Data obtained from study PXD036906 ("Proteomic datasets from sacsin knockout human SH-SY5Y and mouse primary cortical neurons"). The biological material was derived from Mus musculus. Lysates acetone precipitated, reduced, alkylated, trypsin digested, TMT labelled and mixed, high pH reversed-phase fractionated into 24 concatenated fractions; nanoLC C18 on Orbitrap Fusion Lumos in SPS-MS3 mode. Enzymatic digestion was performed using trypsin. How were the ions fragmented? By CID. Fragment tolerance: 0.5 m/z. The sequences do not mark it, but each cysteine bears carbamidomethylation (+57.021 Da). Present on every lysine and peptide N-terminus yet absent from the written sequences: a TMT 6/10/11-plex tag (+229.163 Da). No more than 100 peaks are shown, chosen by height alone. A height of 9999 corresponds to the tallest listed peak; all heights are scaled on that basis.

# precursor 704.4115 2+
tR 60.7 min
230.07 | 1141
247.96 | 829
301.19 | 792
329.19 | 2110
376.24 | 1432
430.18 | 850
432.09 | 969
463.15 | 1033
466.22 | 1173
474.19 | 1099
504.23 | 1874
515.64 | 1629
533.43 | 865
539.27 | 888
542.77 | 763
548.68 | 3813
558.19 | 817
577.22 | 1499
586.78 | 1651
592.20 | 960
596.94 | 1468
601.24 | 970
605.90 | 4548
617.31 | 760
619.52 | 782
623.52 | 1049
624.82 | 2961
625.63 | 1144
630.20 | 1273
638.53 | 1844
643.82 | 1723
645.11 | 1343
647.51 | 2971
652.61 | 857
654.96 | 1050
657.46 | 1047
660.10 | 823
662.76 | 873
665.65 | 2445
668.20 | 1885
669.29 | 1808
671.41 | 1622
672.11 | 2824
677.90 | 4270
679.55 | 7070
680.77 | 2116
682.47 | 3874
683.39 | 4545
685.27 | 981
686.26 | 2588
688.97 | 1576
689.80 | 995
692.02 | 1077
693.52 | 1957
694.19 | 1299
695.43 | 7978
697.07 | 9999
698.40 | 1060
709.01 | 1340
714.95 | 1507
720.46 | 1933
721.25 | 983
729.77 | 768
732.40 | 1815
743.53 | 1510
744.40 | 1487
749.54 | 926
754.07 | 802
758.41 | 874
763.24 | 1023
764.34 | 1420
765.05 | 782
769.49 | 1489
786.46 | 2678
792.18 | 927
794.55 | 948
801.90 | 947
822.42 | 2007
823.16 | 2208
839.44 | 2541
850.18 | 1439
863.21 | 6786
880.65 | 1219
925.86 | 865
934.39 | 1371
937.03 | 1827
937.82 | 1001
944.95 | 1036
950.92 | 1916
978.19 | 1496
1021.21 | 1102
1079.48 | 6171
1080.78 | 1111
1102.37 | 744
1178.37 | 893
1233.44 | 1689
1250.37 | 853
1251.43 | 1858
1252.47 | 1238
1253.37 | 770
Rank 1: VTQSFAASVLR
Probability correct: 99%
Modifications: only the fixed ones; Molecular formula: C60[13C]4H107N16[15N]O18; Calculated mass: 1406.8085 Da; Error: -0.0 ppm; Share of listed intensity explained: 18%; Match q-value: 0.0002; Protein's organism: Mus musculus; Cleavage: one end was not made by the enzyme; Order taken from the database: F5-A6, S8-R11
Assigned peaks: 301.19 is a1; 329.19 is b1; 430.18 is b2; 474.19 is y4; 558.19 is b3; 617.31 is a4; 645.11 is b4; 695.43 is precursor-H2O^2; 763.24 is y7; 863.21 is b6; 934.39 is b7; 1079.48 is y10; 1102.37 is b9-H2O